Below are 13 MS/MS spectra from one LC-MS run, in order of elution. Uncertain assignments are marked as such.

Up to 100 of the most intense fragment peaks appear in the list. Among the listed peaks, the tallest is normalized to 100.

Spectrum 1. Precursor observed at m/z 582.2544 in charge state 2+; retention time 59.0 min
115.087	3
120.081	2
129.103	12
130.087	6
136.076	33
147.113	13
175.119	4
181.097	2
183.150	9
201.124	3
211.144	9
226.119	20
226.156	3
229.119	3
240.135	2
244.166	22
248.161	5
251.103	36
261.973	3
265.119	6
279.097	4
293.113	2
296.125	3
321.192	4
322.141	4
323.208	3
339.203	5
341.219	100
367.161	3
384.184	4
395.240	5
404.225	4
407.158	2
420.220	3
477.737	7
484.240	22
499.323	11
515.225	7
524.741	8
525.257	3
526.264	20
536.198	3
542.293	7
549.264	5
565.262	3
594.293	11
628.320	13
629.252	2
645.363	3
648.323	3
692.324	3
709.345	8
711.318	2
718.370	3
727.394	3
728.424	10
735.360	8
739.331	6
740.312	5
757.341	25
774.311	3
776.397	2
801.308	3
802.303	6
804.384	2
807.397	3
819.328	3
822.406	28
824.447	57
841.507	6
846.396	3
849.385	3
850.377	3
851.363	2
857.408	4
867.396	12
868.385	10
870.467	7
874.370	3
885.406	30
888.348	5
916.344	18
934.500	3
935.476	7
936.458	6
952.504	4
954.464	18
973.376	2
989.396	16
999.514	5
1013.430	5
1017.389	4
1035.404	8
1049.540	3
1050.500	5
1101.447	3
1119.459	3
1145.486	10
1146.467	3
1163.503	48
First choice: unidentified

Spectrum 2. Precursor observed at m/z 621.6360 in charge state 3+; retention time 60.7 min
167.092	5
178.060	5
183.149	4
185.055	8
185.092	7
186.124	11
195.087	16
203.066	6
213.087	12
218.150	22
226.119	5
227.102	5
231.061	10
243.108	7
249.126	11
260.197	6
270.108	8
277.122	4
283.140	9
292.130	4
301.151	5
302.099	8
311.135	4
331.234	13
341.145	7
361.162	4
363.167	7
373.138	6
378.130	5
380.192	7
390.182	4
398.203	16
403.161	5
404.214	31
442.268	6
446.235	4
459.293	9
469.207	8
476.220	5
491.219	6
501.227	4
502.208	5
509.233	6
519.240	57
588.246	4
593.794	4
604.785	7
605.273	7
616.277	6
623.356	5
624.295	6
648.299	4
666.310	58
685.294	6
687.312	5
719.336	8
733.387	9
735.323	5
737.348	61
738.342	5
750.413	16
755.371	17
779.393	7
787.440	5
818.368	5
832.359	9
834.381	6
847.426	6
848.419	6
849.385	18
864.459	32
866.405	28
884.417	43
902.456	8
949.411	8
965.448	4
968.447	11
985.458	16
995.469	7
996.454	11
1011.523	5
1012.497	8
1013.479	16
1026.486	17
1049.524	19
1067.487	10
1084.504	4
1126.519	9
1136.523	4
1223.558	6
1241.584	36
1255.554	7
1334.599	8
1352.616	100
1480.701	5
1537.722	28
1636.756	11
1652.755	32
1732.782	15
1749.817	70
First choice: IPDGKPENQFAFN[Deamidated]GEAK
ID confidence: 99%
Matched intensity: 57%
Protein match: Inorganic pyrophosphatase (g.23626, A0A1B6EPR7)
Residues: 229-245
Order not shown by the fragments: N8-Q9, G14-E15, A16-K17
Assigned peaks:
a2	183.15
int PD-CO	185.09
int GK	186.12
int PD	213.09
y2	218.15
int PE	227.10
int NQ	243.11
int PDG	270.11
int DGK	301.15
int N[Deamidated]GE	302.10
int PEN	341.15
int N[Deamidated]GEA	373.14
int PDGK	398.20
y4	404.21
int PENQ	469.21
y5-H2O	501.23
y5-NH3	502.21
y5	519.24
int PENQF	616.28
int PDGKPE	624.30
y6-H2O	648.30
y6	666.31
int PENQFA	687.31
y7-H2O	719.34
y7	737.35
y15-NH3^2+	818.37
y8-H2O	866.41
y8	884.42
y10	1126.52
y11	1255.55
y12-H2O	1334.60
y12	1352.62
y13	1480.70
y14	1537.72
y15	1652.76
y16-NH3	1732.78
y16	1749.82

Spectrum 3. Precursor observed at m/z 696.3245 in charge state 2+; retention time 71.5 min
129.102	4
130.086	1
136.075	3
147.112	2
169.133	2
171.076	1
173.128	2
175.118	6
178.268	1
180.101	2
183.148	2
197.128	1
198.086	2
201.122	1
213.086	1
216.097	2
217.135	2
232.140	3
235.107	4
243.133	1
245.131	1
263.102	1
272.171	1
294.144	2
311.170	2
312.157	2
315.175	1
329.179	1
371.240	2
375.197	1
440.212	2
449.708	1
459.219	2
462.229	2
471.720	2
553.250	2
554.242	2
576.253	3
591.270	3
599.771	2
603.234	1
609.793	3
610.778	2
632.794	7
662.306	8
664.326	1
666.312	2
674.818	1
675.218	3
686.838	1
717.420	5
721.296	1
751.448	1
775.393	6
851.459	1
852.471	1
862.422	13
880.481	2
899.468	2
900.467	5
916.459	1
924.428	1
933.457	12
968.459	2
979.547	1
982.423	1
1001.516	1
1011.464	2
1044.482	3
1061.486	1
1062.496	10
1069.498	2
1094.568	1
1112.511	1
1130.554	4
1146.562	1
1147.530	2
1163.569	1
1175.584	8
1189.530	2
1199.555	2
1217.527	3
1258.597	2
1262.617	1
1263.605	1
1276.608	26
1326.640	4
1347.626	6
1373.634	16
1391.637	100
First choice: unknown

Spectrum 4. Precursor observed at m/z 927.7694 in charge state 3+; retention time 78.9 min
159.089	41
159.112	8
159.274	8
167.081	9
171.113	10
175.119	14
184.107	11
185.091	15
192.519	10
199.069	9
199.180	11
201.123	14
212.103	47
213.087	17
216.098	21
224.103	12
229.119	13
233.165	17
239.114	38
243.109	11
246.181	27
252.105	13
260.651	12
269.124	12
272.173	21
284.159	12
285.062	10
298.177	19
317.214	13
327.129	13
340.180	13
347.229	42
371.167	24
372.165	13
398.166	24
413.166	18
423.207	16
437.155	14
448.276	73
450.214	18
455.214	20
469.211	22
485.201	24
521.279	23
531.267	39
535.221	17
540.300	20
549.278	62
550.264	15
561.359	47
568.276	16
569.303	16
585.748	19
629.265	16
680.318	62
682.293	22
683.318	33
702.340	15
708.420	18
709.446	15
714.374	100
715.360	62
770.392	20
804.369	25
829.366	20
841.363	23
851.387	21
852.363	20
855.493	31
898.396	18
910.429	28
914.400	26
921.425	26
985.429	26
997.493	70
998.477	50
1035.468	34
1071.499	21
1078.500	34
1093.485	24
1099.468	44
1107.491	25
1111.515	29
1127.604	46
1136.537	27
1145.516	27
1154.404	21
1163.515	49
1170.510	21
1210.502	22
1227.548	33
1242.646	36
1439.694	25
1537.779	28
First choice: HTGPGVMSM[Oxidation]ANAGPNTN[Deamidated]GSQFFITTVK
ID confidence: 85%
Next best: something else [15%]
Matched intensity: 41%
Protein match: Peptidyl-prolyl cis-trans isomerase (g.10035, A0A1B6G2X9)
Residues: 132-158
Order not shown by the fragments: H1-T2, G3-G5, S8-M9, P14-T16, G18-Q20, V26-K27
Assigned peaks:
int GPG	212.10
b2	239.11
int NAG	243.11
y2	246.18
int GPN	269.12
y3	347.23
int MSM[Oxidation]A	437.16
y4	448.28
b5	450.21
int PNTN[Deamidated]G	485.20
a6	521.28
b6-H2O	531.27
b6	549.28
y5	561.36
b12^2+	585.75
b7	680.32
y6	708.42
y7	855.49
b9	914.40
b10-CH4SO	921.43
b10	985.43
b11-CH4SO	1035.47
b11	1099.47
y10	1127.60
b12	1170.51
b13-NH3	1210.50
b13	1227.55
y11	1242.65
y13-H2O	1439.69
y14-NH3	1537.78

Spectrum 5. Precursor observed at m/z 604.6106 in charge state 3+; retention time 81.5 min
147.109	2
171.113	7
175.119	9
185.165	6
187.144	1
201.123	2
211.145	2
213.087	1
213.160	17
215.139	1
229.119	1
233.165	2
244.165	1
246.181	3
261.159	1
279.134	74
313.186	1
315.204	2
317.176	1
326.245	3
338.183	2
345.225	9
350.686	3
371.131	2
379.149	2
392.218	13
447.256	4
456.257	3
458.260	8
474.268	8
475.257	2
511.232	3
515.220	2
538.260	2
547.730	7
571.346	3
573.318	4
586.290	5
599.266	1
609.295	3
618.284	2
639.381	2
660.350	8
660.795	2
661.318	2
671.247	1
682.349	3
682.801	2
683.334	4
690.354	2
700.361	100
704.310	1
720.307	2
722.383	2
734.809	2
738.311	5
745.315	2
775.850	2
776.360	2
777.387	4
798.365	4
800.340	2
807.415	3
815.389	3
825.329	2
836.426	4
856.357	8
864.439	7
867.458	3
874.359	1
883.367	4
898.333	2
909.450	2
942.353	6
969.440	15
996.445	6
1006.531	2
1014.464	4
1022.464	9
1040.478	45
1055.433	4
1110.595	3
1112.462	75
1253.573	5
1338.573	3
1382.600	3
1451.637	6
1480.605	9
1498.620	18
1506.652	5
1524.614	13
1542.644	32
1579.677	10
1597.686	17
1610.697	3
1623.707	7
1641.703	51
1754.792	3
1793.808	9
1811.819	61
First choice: GLVC[Carbamidomethyl]ETSVLDPEEGIR plus a calcium ion in place of two protons (+37.947 Da), site not determined
ID confidence: 90%
Protein match: Citrate synthase (g.23397, A0A1B6FW63)
Residues: 79-94
Assigned peaks:
b2	171.11
y1	175.12
int LV-CO	185.17
int LD-CO	201.12
int DP	213.09
int LV	213.16
int LD	229.12
y3	345.23
y6^2+	350.69
y4-H2O	456.26
y4	474.27
y5-NH3	586.29
y6-H2O	682.35
y12-H2O^2+	682.80
y6-NH3	683.33
y6	700.36
y7-NH3	798.37
y7	815.39
b10	1112.46
y12	1382.60
b14	1524.61
y13	1542.64
y14-H2O	1623.71
y14	1641.70
y15	1754.79
parent	1811.82

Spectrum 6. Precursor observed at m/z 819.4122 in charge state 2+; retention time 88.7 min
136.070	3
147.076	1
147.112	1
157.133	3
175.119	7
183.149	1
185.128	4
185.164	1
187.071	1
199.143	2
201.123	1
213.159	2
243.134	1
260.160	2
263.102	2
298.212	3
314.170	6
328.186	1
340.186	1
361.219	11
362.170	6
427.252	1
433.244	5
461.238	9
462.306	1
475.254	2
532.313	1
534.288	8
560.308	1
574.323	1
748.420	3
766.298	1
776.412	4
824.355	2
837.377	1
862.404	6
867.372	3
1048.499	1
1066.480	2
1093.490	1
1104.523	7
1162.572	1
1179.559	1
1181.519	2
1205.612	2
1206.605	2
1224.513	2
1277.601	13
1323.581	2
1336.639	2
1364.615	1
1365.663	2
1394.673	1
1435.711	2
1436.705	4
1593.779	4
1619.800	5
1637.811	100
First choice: AILVDLEPGTMDSVR + a sodium ion in place of a proton (+21.982 Da) (site open)
ID confidence: 90%
Assigned peaks:
a2	157.13
y1	175.12
b2	185.13
b3	298.21
int LEP	340.19
y3	361.22
b5	534.29
a7	748.42
b7	776.41
y8	862.40
y10	1104.52
b11	1162.57
y11-NH3	1224.51
b12	1277.60
y12-NH3	1323.58
parent	1637.81

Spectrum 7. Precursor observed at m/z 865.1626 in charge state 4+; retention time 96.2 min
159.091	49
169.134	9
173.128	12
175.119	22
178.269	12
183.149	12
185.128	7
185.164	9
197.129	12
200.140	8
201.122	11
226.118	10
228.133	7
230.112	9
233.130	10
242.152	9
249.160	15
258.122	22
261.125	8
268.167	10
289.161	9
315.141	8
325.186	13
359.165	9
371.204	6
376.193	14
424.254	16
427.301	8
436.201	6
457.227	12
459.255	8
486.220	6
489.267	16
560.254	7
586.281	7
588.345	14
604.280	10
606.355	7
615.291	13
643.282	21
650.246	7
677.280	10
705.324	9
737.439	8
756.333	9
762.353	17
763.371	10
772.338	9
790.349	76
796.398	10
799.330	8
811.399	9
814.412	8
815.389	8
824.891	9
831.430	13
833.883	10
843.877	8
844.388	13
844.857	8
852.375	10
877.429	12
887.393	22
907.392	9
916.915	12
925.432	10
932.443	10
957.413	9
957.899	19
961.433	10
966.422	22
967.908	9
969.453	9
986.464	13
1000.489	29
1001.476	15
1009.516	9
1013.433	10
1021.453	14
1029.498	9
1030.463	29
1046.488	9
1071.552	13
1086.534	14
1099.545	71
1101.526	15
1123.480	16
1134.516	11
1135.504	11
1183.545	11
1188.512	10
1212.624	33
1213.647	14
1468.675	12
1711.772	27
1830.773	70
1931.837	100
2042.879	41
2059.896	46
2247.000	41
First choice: LYNDHFPLVIWQTGSGTQSNMNTNEVISNR + a sodium ion in place of a proton (+21.982 Da) (site open)
ID confidence: 90%
Assigned peaks:
imm W	159.09
int IS-CO	173.13
y1	175.12
int IS	201.12
int QT	230.11
a2	249.16
y2	289.16
int WQ	315.14
y3-NH3	359.17
y3	376.19
y4	489.27
y5	588.35
b5	643.28
y13-NH3^2+	756.33
a6	762.35
b6-H2O	772.34
b6	790.35
b13^2+	814.41
y15^2+	843.88
b15-H2O^2+	877.43
b7	887.39
y17-NH3^2+	907.39
y18-H2O^2+	957.41
y18-NH3^2+	957.90
y18^2+	966.42
b8	1000.49
y19-H2O^2+	1021.45
b18^2+	1029.50
y19^2+	1030.46
a9	1071.55
b9	1099.55
y20^2+	1123.48
b10	1212.62
y17	1830.77
y18	1931.84
y19-NH3	2042.88
y19	2059.90

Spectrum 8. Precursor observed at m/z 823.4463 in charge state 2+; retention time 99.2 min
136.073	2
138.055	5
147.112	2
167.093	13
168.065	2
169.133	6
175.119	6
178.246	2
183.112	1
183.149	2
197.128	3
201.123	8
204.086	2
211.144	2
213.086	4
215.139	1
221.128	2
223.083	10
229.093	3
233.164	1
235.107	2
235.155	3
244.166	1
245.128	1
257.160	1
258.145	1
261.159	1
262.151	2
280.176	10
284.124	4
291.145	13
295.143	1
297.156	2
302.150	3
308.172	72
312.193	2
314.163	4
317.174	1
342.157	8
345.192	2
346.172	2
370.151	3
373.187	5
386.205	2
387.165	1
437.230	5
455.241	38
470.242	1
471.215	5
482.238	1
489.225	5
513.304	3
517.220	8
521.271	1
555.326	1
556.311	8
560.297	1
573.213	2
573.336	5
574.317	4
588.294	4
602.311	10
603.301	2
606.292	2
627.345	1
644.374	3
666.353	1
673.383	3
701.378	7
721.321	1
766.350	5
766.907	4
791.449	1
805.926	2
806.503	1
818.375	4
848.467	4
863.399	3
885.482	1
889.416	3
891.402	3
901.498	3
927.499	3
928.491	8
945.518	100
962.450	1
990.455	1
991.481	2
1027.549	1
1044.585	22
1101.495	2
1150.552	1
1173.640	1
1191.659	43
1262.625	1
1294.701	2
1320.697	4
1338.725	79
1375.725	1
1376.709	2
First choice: LH[Carbamidomethyl]FFVPGFAPLTSR
ID confidence: 70%
Next best: something else [30%]
Assigned peaks:
int VP-CO	169.13
y1	175.12
int PL-CO	183.15
int VP	197.13
int PL	211.14
int LT	215.14
y2-NH3	245.13
y2	262.15
a2	280.18
int FF	295.14
int PGF	302.15
b2	308.17
int PLT	312.19
int H[Carbamidomethyl]F-CO	314.16
int H[Carbamidomethyl]F	342.16
y3-H2O	345.19
y3-NH3	346.17
int PGFA	373.19
b3-H2O	437.23
b3	455.24
int PGFAP	470.24
int H[Carbamidomethyl]FF	489.23
y5-H2O	555.33
y5-NH3	556.31
y5	573.34
a4	574.32
int H[Carbamidomethyl]FFV	588.29
b4	602.31
y6-NH3	627.35
y6	644.37
a5	673.38
b5	701.38
y13^2+	766.91
y7	791.45
y8	848.47
y9-H2O	927.50
y9-NH3	928.49
y9	945.52
y10	1044.59
y11-H2O	1173.64
y11	1191.66
y12	1338.73

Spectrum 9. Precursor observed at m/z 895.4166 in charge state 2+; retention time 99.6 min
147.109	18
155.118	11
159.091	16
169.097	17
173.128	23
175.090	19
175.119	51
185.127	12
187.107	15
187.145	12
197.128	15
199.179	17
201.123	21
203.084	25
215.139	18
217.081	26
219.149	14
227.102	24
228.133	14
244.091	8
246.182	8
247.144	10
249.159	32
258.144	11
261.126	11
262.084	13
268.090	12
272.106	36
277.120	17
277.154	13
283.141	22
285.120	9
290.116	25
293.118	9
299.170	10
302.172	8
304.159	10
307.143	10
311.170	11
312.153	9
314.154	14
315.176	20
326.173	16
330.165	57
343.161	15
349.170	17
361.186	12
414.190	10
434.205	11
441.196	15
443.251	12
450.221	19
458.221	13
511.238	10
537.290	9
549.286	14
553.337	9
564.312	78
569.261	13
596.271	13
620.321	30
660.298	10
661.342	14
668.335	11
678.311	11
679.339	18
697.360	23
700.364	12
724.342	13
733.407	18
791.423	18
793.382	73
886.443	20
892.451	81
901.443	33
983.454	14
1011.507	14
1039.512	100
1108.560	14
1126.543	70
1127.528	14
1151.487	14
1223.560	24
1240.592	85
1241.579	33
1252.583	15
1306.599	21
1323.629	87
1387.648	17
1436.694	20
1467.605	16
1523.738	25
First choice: no reliable match

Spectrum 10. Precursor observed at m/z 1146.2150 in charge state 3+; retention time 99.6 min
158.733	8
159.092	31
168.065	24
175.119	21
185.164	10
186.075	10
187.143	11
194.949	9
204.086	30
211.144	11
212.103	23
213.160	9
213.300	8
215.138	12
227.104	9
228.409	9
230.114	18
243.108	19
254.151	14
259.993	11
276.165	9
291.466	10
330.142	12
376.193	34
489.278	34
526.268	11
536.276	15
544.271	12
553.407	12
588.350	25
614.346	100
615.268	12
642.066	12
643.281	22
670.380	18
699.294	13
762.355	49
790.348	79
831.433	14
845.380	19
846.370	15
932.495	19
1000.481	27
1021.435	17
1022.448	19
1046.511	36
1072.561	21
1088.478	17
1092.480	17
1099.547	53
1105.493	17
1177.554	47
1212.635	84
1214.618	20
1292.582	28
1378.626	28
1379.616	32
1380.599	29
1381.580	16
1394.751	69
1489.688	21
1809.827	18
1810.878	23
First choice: LYNDHFPLVIWQTGSGTQSN[Deamidated]MNTNEVISNR
ID confidence: 98%
Matched intensity: 52%
Order not shown by the fragments: L1-H5, P7-L8, W11-T13, G14-Q18, N24-E25, S28-N29
Assigned peaks:
imm W	159.09
y1	175.12
int LV-CO	185.16
int PL	211.14
int QT-H2O	212.10
int LV	213.16
int QT	230.11
y3	376.19
y4	489.28
y5	588.35
b5	643.28
a6	762.36
b6	790.35
y7	831.43
y8	932.50
b8	1000.48
y9	1046.51
b9	1099.55
y10	1177.55
b10	1212.64
y11	1292.58
y12	1379.62
y13-H2O	1489.69
y17	1809.83
b16-H2O	1810.88

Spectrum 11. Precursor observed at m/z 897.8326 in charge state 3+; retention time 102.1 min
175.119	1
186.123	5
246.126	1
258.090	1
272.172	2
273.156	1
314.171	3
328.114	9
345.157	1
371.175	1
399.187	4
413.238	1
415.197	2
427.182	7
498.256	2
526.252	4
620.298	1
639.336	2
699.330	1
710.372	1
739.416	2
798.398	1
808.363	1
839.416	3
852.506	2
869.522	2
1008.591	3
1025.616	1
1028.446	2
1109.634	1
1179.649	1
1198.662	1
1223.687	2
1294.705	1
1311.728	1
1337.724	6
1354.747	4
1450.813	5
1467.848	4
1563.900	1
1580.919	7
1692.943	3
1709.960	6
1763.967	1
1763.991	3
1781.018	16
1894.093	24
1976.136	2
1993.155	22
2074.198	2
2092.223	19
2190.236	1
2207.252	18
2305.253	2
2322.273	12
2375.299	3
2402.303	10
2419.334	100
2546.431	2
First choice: SGKPDDVVLAEIINNTGVLTLNRPR
ID confidence: 99%
Matched intensity: 90%
Protein match: 3-hydroxyisobutyryl-CoA hydrolase, mitochondrial (g.31990, A0A1B6H0K1)
Residues: 30-54
Peptide ends: one end was not made by the enzyme
Order not shown by the fragments: S1-K3, N14-T16, G17-V18, L19-R23
Assigned peaks:
y1	175.12
int GK	186.12
y2	272.17
b3	273.16
int DVV	314.17
int PDD	328.11
int VLAE	413.24
int PDDV	427.18
int PDDVV	526.25
int PDDVVL	639.34
b7	699.33
y6-NH3	739.42
b8	798.40
y7-NH3	852.51
y7	869.52
y9-NH3	1008.59
y9	1025.62
y10-NH3	1109.63
y11-NH3	1223.69
b13	1337.72
y12	1354.75
y13-NH3	1450.81
y13	1467.85
y14-NH3	1563.90
y14	1580.92
y15-NH3	1692.94
y15	1709.96
y16-NH3	1763.97
y16	1781.02
y17	1894.09
y18-NH3	1976.14
y18	1993.16
y19-H2O	2074.20
y19	2092.22
y20-NH3	2190.24
y20	2207.25
y21-NH3	2305.25
y21	2322.27
b23-H2O	2402.30
y22	2419.33

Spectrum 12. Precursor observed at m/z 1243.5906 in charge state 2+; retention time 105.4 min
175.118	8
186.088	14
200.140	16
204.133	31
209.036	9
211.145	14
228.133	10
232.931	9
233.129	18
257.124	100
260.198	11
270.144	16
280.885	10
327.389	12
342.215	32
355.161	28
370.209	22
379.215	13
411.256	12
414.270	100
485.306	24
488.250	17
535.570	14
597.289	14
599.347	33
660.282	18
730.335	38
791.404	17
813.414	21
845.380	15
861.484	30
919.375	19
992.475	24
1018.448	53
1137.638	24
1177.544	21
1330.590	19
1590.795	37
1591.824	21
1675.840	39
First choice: AANLYSC[Carbamidomethyl]DPGAEFLDYVNAPIGK selected as M+1
ID confidence: 90%
Matched intensity: 44%
Order not shown by the fragments: A1-N3, Y5-D8, P9-D15, Y16-V17, P20-I21, G22-K23
Assigned peaks:
y2	204.13
b3	257.12
a4	342.22
int PGAE	355.16
b4	370.21
y4	414.27
y5	485.31
y6	599.35
y8	861.48
y15	1590.80

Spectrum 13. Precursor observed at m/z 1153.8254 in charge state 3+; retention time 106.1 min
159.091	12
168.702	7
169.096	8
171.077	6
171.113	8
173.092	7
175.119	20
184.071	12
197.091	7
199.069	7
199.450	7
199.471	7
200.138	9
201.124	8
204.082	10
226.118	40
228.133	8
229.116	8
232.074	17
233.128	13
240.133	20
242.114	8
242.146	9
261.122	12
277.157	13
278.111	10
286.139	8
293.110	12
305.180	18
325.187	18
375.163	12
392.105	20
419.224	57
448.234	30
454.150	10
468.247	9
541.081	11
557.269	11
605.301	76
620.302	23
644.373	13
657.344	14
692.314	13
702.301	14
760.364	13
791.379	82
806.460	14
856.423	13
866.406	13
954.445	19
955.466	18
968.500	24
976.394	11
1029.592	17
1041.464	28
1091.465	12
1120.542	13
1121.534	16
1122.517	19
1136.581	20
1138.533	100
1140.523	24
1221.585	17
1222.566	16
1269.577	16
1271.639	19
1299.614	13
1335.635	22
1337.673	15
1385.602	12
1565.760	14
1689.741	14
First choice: EKLDGLYEC[Carbamidomethyl]ILC[Carbamidomethyl]AC[Carbamidomethyl]C[Carbamidomethyl]STSC[Carbamidomethyl]PSYWWNGTK selected as M+1
ID confidence: 90%
Matched intensity: 41%
Order not shown by the fragments: E1-I10, L11-A13, C14-T17, S18-C19, G26-K28
Assigned peaks:
imm W	159.09
b2-H2O	240.13
int LDG	286.14
y3	305.18
int C[Carbamidomethyl]AC[Carbamidomethyl]	392.11
y4	419.22
b4-H2O	468.25
y5	605.30
y6	791.38
y7	954.45
y8	1041.46
b9-NH3	1091.47
y9-H2O	1120.54
y9	1138.53
b10	1221.59
y11	1385.60
b13	1565.76

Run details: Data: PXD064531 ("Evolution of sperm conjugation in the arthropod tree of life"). Recorded for this sample: organism: Cuerna striata; material: spermatostyles (pooled from several males); extract: SDS-PAGE gel slice, in-gel tryptic digest; fraction: gel slice 4. Enzymatic digestion was performed using trypsin. MS/MS acquired on Orbitrap Fusion Lumos.